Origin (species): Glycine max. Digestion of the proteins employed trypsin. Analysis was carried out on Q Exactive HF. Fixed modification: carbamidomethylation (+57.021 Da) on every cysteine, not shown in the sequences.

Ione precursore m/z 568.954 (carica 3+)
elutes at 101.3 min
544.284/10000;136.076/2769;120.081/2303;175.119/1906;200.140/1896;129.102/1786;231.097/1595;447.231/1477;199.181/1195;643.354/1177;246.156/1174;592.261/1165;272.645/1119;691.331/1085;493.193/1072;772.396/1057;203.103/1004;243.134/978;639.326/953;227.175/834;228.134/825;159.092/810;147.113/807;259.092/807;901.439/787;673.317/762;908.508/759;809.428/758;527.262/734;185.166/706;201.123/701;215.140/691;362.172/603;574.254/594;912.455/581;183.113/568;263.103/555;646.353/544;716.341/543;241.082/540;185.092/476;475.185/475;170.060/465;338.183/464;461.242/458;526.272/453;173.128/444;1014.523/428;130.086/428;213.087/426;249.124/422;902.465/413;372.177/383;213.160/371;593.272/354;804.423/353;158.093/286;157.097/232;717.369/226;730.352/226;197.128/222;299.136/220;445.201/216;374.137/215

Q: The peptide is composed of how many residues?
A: Residue count: 15.

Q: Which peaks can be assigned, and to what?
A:
  175.119 y1
  246.156 y2
  447.231 y4
  544.284 y5
  272.645 y5++
  643.354 y6
  772.396 y7
  901.439 y8
  1014.523 y9
  231.097 b2
  493.193 b4
  592.261 b5
  691.331 b6
  158.093 y1-NH3
  526.272 y5-H2O
  527.262 y5-NH3
  213.087 b2-H2O
  475.185 b4-H2O
  574.254 b5-H2O
  673.317 b6-H2O
  203.103 a2
  157.097 int PS-CO
  185.092 int PS
  185.166 int VI-CO
  197.128 int VP
  213.160 int VI
  215.140 int IE-CO
  241.082 int EE-H2O
  243.134 int IE
  259.092 int EE
  263.103 int FD
  299.136 int PSN
  362.172 int FDV
  372.177 int IEE
  461.242 int FDVV
  120.081 imm(F)

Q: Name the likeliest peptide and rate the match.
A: TEFDVVIEEVPSNAR (firm)

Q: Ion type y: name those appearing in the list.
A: y1, y2, y4, y5, y6, y7, y8 and y9.

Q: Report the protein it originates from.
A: 50S ribosomal protein L12, chloroplastic (LOC100779891, K7LNW5), residues 164 to 178.